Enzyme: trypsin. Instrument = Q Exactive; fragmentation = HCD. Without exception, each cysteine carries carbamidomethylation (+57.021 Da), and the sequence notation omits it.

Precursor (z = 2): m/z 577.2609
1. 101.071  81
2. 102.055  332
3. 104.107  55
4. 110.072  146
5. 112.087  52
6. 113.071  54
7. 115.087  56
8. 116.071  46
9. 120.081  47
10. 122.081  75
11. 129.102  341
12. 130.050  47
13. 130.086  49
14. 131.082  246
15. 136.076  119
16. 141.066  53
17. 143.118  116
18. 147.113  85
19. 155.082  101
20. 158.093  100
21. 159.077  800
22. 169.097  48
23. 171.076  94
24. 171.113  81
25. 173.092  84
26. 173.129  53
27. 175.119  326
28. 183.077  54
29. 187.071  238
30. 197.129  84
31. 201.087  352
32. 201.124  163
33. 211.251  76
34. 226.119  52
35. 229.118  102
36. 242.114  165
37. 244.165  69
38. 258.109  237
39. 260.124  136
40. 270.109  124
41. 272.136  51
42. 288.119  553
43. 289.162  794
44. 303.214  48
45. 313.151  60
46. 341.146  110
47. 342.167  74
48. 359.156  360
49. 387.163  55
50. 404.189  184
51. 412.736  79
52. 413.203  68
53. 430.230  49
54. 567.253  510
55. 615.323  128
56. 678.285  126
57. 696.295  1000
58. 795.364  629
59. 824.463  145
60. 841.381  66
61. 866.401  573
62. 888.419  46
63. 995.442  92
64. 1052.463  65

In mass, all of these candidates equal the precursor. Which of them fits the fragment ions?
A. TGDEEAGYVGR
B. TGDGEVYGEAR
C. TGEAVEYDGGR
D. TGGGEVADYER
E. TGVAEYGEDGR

Choose C, TGEAVEYDGGR.

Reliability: 0.99
Matched peaks: 175.12: y1, 289.16: y3, 404.19: y4, 567.25: y5, 696.30: y6, 795.36: y7, 866.40: y8, 995.44: y9, 1052.46: y10, 159.08: b2, 288.12: b3, 359.16: b4, 158.09: y1-NH3, 272.14: y3-NH3, 387.16: y4-NH3, 678.29: y6-H2O, 141.07: b2-H2O, 270.11: b3-H2O, 341.15: b4-H2O, 131.08: a2, 260.12: a3, 143.12: int. AV-CO, 171.11: int. AV, 173.09: int. EA-CO, 183.08: int. EA-H2O, 187.07: int. GE, 201.09: int. EA, 201.12: int. VE-CO, 229.12: int. VE, 258.11: int. GEA, 102.06: E immonium, 112.09: R-NH3 immonium, 136.08: Y immonium